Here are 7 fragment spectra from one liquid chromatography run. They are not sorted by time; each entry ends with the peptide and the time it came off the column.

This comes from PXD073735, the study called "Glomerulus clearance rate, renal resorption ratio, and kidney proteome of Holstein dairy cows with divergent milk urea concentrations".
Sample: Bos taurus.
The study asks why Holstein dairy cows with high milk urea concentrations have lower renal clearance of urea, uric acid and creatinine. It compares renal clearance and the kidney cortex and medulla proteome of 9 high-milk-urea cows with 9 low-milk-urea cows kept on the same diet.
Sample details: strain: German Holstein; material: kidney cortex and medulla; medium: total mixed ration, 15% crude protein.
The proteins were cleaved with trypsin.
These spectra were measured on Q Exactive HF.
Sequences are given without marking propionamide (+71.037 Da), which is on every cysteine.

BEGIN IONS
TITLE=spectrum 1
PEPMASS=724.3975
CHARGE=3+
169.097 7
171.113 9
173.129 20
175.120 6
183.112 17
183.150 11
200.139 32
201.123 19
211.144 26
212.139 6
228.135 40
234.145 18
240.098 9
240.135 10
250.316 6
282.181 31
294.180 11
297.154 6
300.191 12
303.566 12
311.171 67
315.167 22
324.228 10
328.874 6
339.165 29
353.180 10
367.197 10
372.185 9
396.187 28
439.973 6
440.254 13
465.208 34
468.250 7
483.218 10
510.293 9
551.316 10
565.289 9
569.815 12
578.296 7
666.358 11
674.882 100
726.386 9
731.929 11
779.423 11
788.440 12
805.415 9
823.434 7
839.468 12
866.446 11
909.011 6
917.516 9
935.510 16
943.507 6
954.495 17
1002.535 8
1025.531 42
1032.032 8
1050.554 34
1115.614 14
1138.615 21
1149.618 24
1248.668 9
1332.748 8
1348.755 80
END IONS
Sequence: [-17.0265]-QGGLGSINIPLLADLNHQISK
Probability: 0.99
Identified fragments: 171.11 = internal-GL | 183.15 = internal-IP-28 | 200.14 = internal-IN-28 | 211.14 = internal-IP | 228.14 = internal-IN | 234.15 = y2 | 297.15 = internal-SIN-18 | 311.17 = a4 | 315.17 = internal-SIN | 324.23 = internal-IPL | 339.17 = b4 | 372.19 = internal-GSIN | 396.19 = b5 | 465.21 = b6-18 | 483.22 = b6 | 510.29 = internal-PLLAD | 569.82 = y10^2 | 578.30 = b7-18 | 666.36 = y12-17^2 | 674.88 = y12^2 | 726.39 = y6 | 788.44 = y14^2 | 805.42 = b9-18 | 823.43 = b9 | 839.47 = y7 | 954.50 = y8 | 1025.53 = y9 | 1138.62 = y10 | 1348.76 = y12
Further peaks fit a co-eluting peptide: VTVVDGVLDALYGK (2+, m/z 724.90): 201.12 = b2 | 300.19 = b3 | 367.20 = y3 | 551.32 = y5 | 779.42 = y7 | 1149.62 = y11
Elution time: 81.6 minutes

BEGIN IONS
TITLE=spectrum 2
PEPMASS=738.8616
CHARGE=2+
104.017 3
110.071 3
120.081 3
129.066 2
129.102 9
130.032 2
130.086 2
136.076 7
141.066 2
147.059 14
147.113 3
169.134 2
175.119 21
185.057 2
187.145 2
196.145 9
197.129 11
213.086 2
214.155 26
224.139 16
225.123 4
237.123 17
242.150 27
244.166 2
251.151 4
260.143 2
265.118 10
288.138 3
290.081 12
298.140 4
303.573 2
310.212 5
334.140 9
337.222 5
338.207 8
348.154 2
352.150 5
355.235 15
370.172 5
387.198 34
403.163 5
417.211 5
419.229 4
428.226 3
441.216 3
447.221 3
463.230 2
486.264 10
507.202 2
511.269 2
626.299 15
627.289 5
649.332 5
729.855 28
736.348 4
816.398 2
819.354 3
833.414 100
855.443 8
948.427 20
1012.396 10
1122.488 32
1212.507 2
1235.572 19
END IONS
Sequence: QLICDPSYVPDR
Probability: 0.99
Identified fragments: 136.08 = imm(Y) | 169.13 = internal-VP-28 | 175.12 = y1 | 197.13 = internal-VP | 213.09 = internal-DP | 214.16 = a2 | 224.14 = b2-18 | 225.12 = b2-17 | 242.15 = b2 | 260.14 = internal-IC-28 | 288.14 = internal-IC | 290.08 = internal-CD | 337.22 = b3-18 | 338.21 = b3-17 | 348.15 = internal-PSY | 355.24 = b3 | 370.17 = y3-17 | 387.20 = y3 | 403.16 = internal-ICD | 417.21 = y7^2 | 447.22 = internal-PSYV | 486.26 = y4 | 511.27 = b4-18 | 626.30 = b5-18 | 649.33 = y5 | 729.86 = precursor-18^2 | 833.41 = y7 | 1122.49 = y9 | 1235.57 = y10
Further peaks fit a co-eluting peptide: TYSLPEDDDFM[+15.9949]K (2+, m/z 738.81): 147.11 = y1 | 265.12 = b2 | 352.15 = b3 | 441.22 = y3 | 1012.40 = y8 | 1212.51 = y10
Elution time: 45.2 minutes

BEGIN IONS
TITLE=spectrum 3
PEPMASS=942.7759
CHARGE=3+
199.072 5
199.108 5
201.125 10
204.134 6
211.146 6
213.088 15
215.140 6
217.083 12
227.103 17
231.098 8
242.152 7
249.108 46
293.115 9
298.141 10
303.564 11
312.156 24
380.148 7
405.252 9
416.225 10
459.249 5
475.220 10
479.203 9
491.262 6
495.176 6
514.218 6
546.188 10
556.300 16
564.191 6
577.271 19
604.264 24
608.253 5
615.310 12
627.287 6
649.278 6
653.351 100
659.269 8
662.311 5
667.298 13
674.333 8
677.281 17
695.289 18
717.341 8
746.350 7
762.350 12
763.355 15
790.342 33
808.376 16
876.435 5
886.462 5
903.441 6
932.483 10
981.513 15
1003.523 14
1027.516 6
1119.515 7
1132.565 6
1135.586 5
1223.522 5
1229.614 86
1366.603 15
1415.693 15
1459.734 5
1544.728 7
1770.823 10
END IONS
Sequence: SEYDSLLPDVYEWPEAAAHPPPITE
Probability: 0.99
Identified fragments: 199.07 = b2-18 | 199.11 = internal-PE-28 | 201.13 = internal-SL | 211.15 = internal-LP | 213.09 = internal-PD | 215.14 = internal-IT | 217.08 = b2 | 227.10 = internal-PE | 231.10 = y2-18 | 249.11 = y2 | 293.12 = internal-EY | 298.14 = internal-PEA | 312.16 = internal-PDV | 380.15 = b3 | 405.25 = internal-PPPI | 459.25 = y4 | 475.22 = internal-PDVY | 495.18 = b4 | 556.30 = y5 | 564.19 = b5-18 | 577.27 = internal-PEAAAH | 604.26 = internal-PDVYE | 615.31 = y12^2 | 653.35 = y6 | 667.30 = a6 | 677.28 = b6-18 | 695.29 = b6 | 790.34 = internal-PDVYEW | 808.38 = b7 | 932.48 = y9 | 1003.52 = y10 | 1119.52 = b10 | 1132.57 = y11 | 1229.61 = y12 | 1415.69 = y13 | 1544.73 = y14
Elution time: 80.8 minutes

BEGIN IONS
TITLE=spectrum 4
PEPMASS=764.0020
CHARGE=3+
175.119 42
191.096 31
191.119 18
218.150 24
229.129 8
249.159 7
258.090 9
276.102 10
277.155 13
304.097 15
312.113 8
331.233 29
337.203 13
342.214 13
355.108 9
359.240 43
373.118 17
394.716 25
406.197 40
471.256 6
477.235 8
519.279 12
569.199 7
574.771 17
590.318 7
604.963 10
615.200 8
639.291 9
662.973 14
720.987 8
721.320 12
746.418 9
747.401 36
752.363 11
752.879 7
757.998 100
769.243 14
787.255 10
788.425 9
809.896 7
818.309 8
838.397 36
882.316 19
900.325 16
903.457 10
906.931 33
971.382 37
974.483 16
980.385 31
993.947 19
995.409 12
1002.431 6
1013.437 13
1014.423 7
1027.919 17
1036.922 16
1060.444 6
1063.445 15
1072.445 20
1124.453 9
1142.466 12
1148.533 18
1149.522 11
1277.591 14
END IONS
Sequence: ECCHGDLLECADDRADLAK
Probability: 0.99
Identified fragments: 218.15 = y2 | 276.10 = a2 | 304.10 = b2 | 312.11 = internal-CH | 331.23 = y3 | 337.20 = y6^2 | 394.72 = y7^2 | 574.77 = y10^2 | 615.20 = b4 | 639.29 = y11^2 | 662.97 = y17^3 | 720.99 = y18^3 | 721.32 = y18^3+i | 752.36 = y13^2 | 758.00 = precursor-18^3 | 769.24 = b6-18 | 787.26 = b6 | 788.43 = y7 | 809.90 = y14^2 | 838.40 = y15^2 | 882.32 = b7-18 | 900.33 = b7 | 903.46 = y8 | 906.93 = y16^2 | 971.38 = b16-18^2 | 974.48 = y9 | 980.39 = b16^2 | 993.95 = y17^2 | 995.41 = b8-18 | 1013.44 = b8 | 1027.92 = b17-18^2 | 1036.92 = b17^2 | 1063.45 = b18-18^2 | 1072.45 = b18^2 | 1124.45 = b9-18 | 1142.47 = b9 | 1148.53 = y10 | 1277.59 = y11
Elution time: 40.4 minutes

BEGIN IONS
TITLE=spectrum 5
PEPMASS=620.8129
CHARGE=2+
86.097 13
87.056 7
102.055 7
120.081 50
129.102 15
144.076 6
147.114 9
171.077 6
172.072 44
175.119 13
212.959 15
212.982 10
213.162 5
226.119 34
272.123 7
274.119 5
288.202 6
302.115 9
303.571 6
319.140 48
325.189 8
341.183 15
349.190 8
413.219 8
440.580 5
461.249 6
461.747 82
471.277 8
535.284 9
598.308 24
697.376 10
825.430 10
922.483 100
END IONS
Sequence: NGFPGAVHSGAAR
Probability: 0.99
Identified fragments: 87.06 = a1 | 120.08 = imm(F) | 144.08 = a2 | 172.07 = b2 | 175.12 = y1 | 226.12 = internal-PGA | 302.12 = b3-17 | 319.14 = b3 | 325.19 = internal-PGAV | 349.19 = y7^2 | 413.22 = y9^2 | 461.25 = y5 | 461.75 = y10^2 | 535.28 = y11^2 | 598.31 = y6 | 697.38 = y7 | 825.43 = y9 | 922.48 = y10
Elution time: 18.1 minutes

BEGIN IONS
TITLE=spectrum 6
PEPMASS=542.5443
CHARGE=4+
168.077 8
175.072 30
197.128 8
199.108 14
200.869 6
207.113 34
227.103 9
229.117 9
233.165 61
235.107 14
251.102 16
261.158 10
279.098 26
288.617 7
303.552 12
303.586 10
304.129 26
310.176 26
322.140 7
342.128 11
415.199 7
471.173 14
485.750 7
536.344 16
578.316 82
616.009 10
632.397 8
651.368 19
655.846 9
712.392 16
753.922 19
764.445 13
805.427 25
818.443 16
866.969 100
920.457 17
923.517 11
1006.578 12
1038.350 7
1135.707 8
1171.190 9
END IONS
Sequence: SSFLPEDEKKELLDLLYK
Probability: 0.99
Identified fragments: 175.07 = b2 | 199.11 = internal-PE-28 | 207.11 = internal-SF-28 | 227.10 = internal-PE | 229.12 = internal-LD | 233.17 = internal-FL-28 | 235.11 = internal-SF | 261.16 = internal-FL | 304.13 = b3-18 | 310.18 = y2 | 322.14 = b3 | 342.13 = internal-PED | 471.17 = internal-PEDE | 536.34 = y4 | 578.32 = y14^3 | 616.01 = y15^3 | 651.37 = y5 | 753.92 = y12^2 | 764.45 = y6 | 818.44 = y13^2 | 866.97 = y14^2 | 923.52 = y15^2 | 1006.58 = y8
Elution time: 73.2 minutes

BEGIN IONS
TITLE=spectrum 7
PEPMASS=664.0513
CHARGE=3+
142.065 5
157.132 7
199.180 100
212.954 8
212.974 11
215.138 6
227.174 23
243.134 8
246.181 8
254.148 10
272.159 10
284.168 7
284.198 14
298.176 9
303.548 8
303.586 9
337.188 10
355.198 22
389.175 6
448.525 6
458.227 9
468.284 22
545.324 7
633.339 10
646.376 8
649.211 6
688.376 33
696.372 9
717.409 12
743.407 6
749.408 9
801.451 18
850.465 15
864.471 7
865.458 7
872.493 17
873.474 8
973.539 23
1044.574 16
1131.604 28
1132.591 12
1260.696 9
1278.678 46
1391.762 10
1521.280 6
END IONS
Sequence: LIGLTTIFSATALGYLAHK
Probability: 0.99
Identified fragments: 199.18 = a2 | 215.14 = internal-LT | 227.17 = b2 | 254.15 = internal-GLT-18 | 272.16 = internal-GLT | 284.17 = y2 | 284.20 = b3 | 468.28 = y4 | 688.38 = y6 | 696.37 = y13^2 | 801.45 = y7 | 872.49 = y8 | 873.47 = y17-18^2 | 973.54 = y9 | 1044.57 = y10 | 1131.60 = y11 | 1278.68 = y12 | 1391.76 = y13
Elution time: 87.6 minutes